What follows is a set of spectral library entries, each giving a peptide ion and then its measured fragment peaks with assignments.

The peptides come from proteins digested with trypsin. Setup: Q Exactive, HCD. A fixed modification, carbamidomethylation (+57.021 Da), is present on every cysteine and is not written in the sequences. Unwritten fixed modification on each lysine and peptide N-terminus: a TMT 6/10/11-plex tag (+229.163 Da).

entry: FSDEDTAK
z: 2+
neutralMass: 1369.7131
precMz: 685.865
data:
  101.072: 47
  102.056: 42  # imm E
  110.072: 157
  112.087: 42
  116.071: 18
  120.081: 68  # imm F
  133.043: 22
  136.076: 100
  138.055: 19
  156.123: 50
  158.093: 21
  167.056: 52
  173.150: 94
  175.119: 171
  175.157: 50
  176.160: 56
  186.153: 85
  188.160: 64
  221.160: 16
  225.043: 25
  229.167: 48
  230.171: 999  # whole tag
  239.095: 76
  241.092: 24
  246.157: 65
  248.181: 154
  285.010: 25
  317.203: 19
  344.215: 17
  349.245: 90  # a1
  355.070: 44
  359.030: 119
  361.027: 56
  376.276: 262  # y1
  377.239: 158  # b1
  447.314: 81  # y2
  463.308: 24
  464.272: 45  # b2
  473.329: 41
  544.334: 17
  548.362: 251  # y3
  572.325: 21
  578.316: 21
  579.298: 229  # b3
  663.389: 53  # y4
  664.046: 23
  676.860: 75  # precursor-H2O++
  708.340: 17  # b4
  783.909: 21
  792.432: 148  # y5
  823.368: 204  # b5
  889.900: 17
  907.451: 35  # y6
  924.414: 52  # b6
  994.492: 103  # y7
  995.464: 50
  1013.460: 41
  1141.558: 51
  1196.591: 18
  1198.591: 75
  1211.588: 19
  1212.595: 76
  1214.599: 127
  1215.608: 319
Chance of being right: 99%

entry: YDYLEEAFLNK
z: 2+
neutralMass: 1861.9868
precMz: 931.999
data:
  101.071: 65
  102.055: 52  # imm E
  103.611: 19
  110.071: 209
  120.081: 298  # imm F
  133.043: 26
  136.076: 154  # imm Y
  138.055: 157
  141.102: 18
  156.123: 23
  158.092: 23
  159.092: 77
  168.065: 20
  169.133: 26
  170.060: 20
  171.113: 23
  173.128: 20
  173.149: 84
  175.119: 135
  175.156: 49
  183.149: 26
  185.092: 44
  186.152: 47
  188.159: 50
  199.108: 21
  201.123: 18
  204.086: 70
  211.144: 21
  212.103: 20
  226.118: 56
  230.170: 999  # whole tag
  248.180: 307
  273.212: 26
  301.206: 18
  343.254: 73
  345.197: 20
  365.238: 55  # a1
  376.276: 335  # y1
  390.201: 28
  393.233: 56  # b1
  411.242: 18
  463.306: 18
  473.294: 18  # y2-NH3
  473.326: 19
  489.359: 50
  490.318: 137  # y2
  508.260: 220  # b2
  603.399: 51  # y3
  671.324: 95  # b3
  750.469: 69  # y4
  784.408: 80  # b4
  821.505: 73  # y5
  869.437: 69
  913.450: 90  # b5
  950.550: 27  # y6
  1042.489: 110  # b6
  1079.586: 42  # y7
  1113.526: 47  # b7
  1114.536: 68
  1260.599: 54  # b8
  1355.733: 19  # y9
  1634.821: 20
  1707.859: 60
  1708.887: 87
Chance of being right: 99%

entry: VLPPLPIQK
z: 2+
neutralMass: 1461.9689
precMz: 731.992
data:
  101.071: 65  # imm Q
  102.055: 39
  104.053: 38
  110.071: 316
  120.081: 241
  133.043: 26
  136.076: 226
  156.123: 22
  158.092: 24
  159.091: 75
  173.150: 76
  175.119: 83
  175.156: 32
  176.160: 35
  183.149: 78
  185.092: 27
  186.153: 53
  188.160: 54
  201.123: 26
  211.144: 67
  229.166: 54
  230.170: 999  # whole tag
  248.180: 469
  279.133: 103
  301.207: 22
  301.243: 190  # a1
  308.196: 60  # int(LPP)
  315.259: 67
  328.254: 44
  329.238: 509  # b1
  343.254: 123
  344.213: 22
  357.738: 41  # y4++
  376.275: 301  # y1
  393.233: 24
  414.328: 78  # a2
  433.296: 27
  441.320: 27
  442.322: 430  # b2
  457.298: 32
  463.308: 48
  473.327: 37
  475.343: 34
  487.307: 22  # y2-NH3
  489.358: 26
  504.334: 109  # y2
  511.333: 153  # y7++
  573.307: 23
  619.319: 33
  620.323: 123
  667.433: 25
  714.471: 293  # y4
  721.513: 23  # a5
  749.512: 38  # b5
  764.879: 25
  827.553: 28  # y5
  867.543: 33
  924.608: 85  # y6
  1021.660: 317  # y7
  1122.672: 22
  1134.746: 47  # y8
  1306.797: 22
  1307.823: 23
  1308.871: 35
Chance of being right: 99%

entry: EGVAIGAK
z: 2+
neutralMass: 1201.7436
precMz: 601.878
data:
  101.071: 85
  110.071: 859
  120.081: 313
  156.077: 900
  156.123: 31
  157.074: 20
  173.149: 132
  175.119: 39
  186.153: 98
  188.160: 54
  226.081: 31
  228.134: 45  # int(GVA)
  229.167: 35
  230.170: 999  # whole tag
  243.108: 29
  248.180: 50
  279.165: 45
  285.134: 54
  303.145: 113
  306.189: 41
  316.218: 48
  329.238: 33
  331.217: 177  # a1
  344.213: 205
  359.212: 276  # b1
  376.275: 236  # y1
  388.238: 18  # a2
  415.286: 54
  416.233: 213  # b2
  432.293: 18
  433.296: 100
  443.280: 125
  447.312: 84  # y2
  473.328: 28
  487.307: 257  # a3
  504.334: 403  # y3
  515.302: 356  # b3
  529.331: 31
  542.350: 29
  557.324: 379
  586.339: 391  # b4
  617.417: 189  # y4
  628.397: 82
  656.391: 154
  671.427: 29  # y5-NH3
  688.455: 206  # y5
  699.424: 209  # b5
  756.446: 106  # b6
  772.441: 35
  784.450: 121
  787.522: 41  # y6
  827.482: 48  # b7
  844.545: 190  # y7
  845.483: 26
  870.499: 42
  898.494: 82
  899.495: 91
  973.589: 86
  1029.619: 23
  1030.614: 29
  1044.628: 52
  1046.630: 137
  1047.634: 463
  1048.634: 536
Chance of being right: 99%